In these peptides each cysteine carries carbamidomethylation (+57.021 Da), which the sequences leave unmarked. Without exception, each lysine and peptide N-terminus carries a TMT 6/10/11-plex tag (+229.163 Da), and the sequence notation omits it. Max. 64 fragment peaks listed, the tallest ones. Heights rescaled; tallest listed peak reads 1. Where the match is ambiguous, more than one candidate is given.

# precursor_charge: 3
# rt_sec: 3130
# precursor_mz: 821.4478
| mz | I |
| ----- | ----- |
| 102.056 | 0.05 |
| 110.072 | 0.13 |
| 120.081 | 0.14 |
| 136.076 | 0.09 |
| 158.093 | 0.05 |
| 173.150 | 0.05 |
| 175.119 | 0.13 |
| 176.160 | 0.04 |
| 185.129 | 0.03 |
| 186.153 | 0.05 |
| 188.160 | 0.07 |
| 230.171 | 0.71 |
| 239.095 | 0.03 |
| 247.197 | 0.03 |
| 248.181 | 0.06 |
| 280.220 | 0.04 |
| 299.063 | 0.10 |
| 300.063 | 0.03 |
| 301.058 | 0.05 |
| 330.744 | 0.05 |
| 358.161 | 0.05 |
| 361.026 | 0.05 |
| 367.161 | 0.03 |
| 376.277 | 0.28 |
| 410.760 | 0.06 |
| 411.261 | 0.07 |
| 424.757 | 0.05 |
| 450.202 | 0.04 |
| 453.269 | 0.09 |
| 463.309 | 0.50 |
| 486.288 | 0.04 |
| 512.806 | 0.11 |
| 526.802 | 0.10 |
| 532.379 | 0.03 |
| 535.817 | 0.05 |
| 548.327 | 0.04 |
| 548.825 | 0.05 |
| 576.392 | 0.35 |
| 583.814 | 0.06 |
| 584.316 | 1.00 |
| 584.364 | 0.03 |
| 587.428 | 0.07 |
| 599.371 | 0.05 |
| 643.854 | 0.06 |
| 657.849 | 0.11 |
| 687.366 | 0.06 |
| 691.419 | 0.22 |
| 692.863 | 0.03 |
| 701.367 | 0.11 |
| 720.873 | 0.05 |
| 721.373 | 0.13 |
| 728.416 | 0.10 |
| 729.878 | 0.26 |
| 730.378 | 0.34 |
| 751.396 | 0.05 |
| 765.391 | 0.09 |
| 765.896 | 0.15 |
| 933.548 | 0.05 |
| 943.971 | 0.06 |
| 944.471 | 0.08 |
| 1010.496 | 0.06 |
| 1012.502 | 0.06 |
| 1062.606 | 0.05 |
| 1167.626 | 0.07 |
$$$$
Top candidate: KTCGFDFSGALEDISK (confident, 99%)
Mods: only the fixed ones
Theoretical neutral mass: 2461.3131 Da
Precursor mass error: +3.4 ppm
Matched intensity: 69%
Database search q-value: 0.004
From protein: Aspartate aminotransferase, mitochondrial (Got2, P05202)
Protein positions: 185-200
Precursor neutral mass: 2461.322 Da
Peptide ends: one end was not made by the enzyme
Order not fixed by the main ion series: T2-C3, L11-E12
Fragment annotation: [(102.056, "imm. E"), (120.081, "imm. F"), (185.129, "internal AL"), (230.171, "whole tag"), (358.161, "internal LED"), (376.277, "y(1)"), (424.757, "b(3)++"), (453.269, "b(4)++"), (463.309, "y(2)"), (526.802, "b(5)++"), (576.392, "y(3)"), (584.316, "b(6)++"), (587.428, "b(1)"), (657.849, "b(7)++"), (691.419, "y(4)"), (701.367, "b(8)++"), (720.873, "b(9)-H2O++"), (729.878, "b(9)++"), (730.378, "b(9)++ M+1"), (765.391, "b(10)++"), (765.896, "b(10)++ M+1"), (933.548, "y(6)"), (943.971, "b(13)++"), (944.471, "b(13)++ M+1"), (1167.626, "b(6)")]

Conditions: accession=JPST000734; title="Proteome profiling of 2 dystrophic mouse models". The sample derives from Mus musculus. Recorded for this sample: strain: C57BL/6 background; material: tibialis anterior muscle; health: mixed: healthy and Duchenne muscular dystrophy models; time: 80 weeks of age; multiplexed genotypes: wild type, mdx, mdx52 (3 mice each); fraction: IEF fraction 56. enzyme=trypsin. Spectra from Q Exactive, fragmentation method HCD.